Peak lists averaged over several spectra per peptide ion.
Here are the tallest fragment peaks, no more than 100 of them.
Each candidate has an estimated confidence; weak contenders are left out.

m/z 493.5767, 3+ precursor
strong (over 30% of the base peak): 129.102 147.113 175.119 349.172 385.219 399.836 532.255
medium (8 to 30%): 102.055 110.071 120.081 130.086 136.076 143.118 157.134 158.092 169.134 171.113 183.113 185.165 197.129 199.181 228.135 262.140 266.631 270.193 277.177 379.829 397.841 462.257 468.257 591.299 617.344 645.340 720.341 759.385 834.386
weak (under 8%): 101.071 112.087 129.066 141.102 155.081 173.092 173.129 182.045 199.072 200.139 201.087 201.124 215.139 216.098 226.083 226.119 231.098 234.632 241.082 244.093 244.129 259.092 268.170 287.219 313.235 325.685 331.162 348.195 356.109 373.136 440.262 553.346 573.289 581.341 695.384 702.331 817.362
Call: RLDM[+15.9949]LNEELSDK (99%)
Chemical formula: C60H103N17O24S | Explained intensity: 62% | Species: Escherichia coli
Peak identities: 385.219 [b3] | 532.255 [b4] | 147.113 [y1] | 349.172 [y3] | 129.102 [y1-H2O] | 130.086 [y1-NH3] | 262.140 [y2] | 462.257 [y4] | 102.055 [imm E] | 759.385 [b6] | 645.340 [b5] | 468.257 [b4-CH4SO] | 720.341 [y6] | 228.135 [int(LN)] | 617.344 [a5] | 591.299 [y5] | 266.631 [b4++] | 183.113 [int(LS-H2O)] | 270.193 [b2] | 834.386 [y7] | 702.331 [y6-H2O] | 201.124 [int(LS)] | 244.093 [int(NE)] | 200.139 [int(LN-CO)] | 573.289 [y5-H2O] | 112.087 [imm R-NH3] | 817.362 [y7-NH3] | 259.092 [int(EE)] | 373.136 [int(NEE)] | 173.129 [int(LS-CO)] | 216.098 [int(NE-CO)] | 244.129 [y2-H2O] | 331.162 [y3-H2O] | 695.384 [b6-CH4SO] | 581.341 [b5-CH4SO] | 241.082 [int(EE-H2O)] | 226.083 [int(NE-H2O)] | 231.098 [int(EE-CO)]

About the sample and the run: Source organism: Escherichia coli. Which fragmentation method? HCD.